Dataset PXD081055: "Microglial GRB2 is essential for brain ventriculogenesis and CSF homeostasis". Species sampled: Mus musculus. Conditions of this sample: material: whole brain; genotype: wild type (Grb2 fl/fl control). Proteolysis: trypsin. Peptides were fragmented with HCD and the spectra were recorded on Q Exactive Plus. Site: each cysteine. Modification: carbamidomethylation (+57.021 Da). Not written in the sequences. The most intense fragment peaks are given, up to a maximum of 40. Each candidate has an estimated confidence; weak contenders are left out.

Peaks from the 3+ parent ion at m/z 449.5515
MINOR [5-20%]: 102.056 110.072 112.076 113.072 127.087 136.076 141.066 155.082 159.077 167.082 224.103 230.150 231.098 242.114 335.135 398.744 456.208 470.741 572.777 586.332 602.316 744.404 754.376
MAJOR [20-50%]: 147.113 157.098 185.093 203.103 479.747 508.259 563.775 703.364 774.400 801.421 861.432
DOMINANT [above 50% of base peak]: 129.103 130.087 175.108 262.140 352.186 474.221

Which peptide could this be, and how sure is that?
TTEGPSATKPDDK [firm]

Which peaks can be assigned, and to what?
102.056: E immonium
127.087: internal-GP-CO
129.103: y1-H2O
130.087: y1-NH3
141.066: internal-SA-H2O
147.113: y1
155.082: internal-GP
159.077: internal-SA
175.108: a2
185.093: b2-H2O
203.103: b2
224.103: internal-GPS-H2O
230.150: internal-TK
231.098: internal-TE
242.114: internal-GPS
262.140: y2
352.186: y6++
456.208: y4-H2O
470.741: y9-H2O++
474.221: y4
479.747: y9++
508.259: y10++
563.775: y11-H2O++
572.777: y11++
602.316: y5
703.364: y6
774.400: y7
861.432: y8

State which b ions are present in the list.
b2.

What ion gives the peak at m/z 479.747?
The ion observed at m/z 479.747 is y9++. It represents the last 9 residues (PSATKPDDK), charge 2+.

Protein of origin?
Microtubule-associated protein 6 (Map6, Q7TSJ2), residues 541 to 553.